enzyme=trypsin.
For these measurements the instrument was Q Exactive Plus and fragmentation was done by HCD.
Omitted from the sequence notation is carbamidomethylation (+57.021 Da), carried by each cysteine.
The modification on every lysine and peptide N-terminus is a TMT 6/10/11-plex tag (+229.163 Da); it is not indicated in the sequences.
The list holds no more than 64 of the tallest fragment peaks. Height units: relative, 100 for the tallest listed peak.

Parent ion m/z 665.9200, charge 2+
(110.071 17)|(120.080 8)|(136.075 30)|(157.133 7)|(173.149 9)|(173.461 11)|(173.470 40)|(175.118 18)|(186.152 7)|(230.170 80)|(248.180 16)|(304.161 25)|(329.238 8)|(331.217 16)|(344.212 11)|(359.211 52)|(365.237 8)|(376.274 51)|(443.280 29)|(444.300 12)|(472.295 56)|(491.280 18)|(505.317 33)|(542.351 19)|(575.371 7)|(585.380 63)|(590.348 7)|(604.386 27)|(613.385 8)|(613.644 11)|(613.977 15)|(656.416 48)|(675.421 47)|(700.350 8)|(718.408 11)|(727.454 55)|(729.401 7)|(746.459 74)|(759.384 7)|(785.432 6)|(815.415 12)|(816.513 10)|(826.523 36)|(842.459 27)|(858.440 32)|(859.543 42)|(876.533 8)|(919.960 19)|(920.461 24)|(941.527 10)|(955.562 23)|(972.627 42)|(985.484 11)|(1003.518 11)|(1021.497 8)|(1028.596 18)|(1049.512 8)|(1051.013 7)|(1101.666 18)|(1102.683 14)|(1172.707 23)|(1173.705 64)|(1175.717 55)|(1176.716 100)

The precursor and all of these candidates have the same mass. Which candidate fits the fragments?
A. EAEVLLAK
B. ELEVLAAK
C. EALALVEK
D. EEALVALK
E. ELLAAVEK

E, peptide ELLAAVEK.

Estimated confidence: confident, 99%
Peak labels: {"230.170": "cleaved tag", "331.217": "a1", "359.211": "b1", "376.274": "y1", "444.300": "a2", "472.295": "b2", "505.317": "y2", "585.380": "b3", "604.386": "y3", "656.416": "b4", "675.421": "y4", "727.454": "b5", "746.459": "y5", "826.523": "b6", "859.543": "y6", "955.562": "b7", "972.627": "y7"}
Another precursor seems to contribute: SVSPEEYVSLTAQK, charge 3, m/z 666.04; its peaks: y3 575.371, b5 729.401, b6 858.440, y6 876.533, b7 1021.497